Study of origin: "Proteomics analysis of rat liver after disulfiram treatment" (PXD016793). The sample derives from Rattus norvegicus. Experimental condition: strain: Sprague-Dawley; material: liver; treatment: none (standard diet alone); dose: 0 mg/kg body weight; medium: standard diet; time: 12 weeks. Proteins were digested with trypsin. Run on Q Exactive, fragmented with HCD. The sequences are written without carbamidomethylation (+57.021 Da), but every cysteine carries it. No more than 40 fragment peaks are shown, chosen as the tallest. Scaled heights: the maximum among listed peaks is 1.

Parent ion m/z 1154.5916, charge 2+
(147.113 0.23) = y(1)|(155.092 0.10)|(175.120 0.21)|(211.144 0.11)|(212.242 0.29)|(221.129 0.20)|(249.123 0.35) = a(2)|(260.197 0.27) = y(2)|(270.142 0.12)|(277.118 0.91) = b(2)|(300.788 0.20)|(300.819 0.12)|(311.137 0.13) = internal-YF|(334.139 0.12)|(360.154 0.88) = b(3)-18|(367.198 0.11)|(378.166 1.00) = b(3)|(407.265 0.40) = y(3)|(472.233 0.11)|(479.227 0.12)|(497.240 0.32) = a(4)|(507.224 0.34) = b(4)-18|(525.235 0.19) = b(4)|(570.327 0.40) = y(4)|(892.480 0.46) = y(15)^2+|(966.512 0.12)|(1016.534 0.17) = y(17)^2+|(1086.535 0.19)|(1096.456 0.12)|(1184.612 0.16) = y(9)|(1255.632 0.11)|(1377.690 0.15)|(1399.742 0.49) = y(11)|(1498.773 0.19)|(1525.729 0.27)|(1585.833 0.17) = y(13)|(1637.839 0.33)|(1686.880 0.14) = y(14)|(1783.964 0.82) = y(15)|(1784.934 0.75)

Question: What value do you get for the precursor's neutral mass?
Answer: Subtract 1.00728 from the m/z and multiply the result by 2: 2307.169 Da.

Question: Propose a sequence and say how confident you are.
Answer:
  FETFPTSVSKDELEKYFIK [confident, 99%]

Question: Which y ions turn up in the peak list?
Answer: y1, y2, y3, y4, y9, y11, y13, y14, y15 and y17.

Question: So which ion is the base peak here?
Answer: m/z 378.166: b(3), the first 3 residues (FET), charge 1+.

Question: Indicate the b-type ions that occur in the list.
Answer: b2, b3 and b4.

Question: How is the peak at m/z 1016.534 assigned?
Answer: The peak at m/z 1016.534 is y(17)^2+: the last 17 residues (TFPTSVSKDELEKYFIK), charge 2+.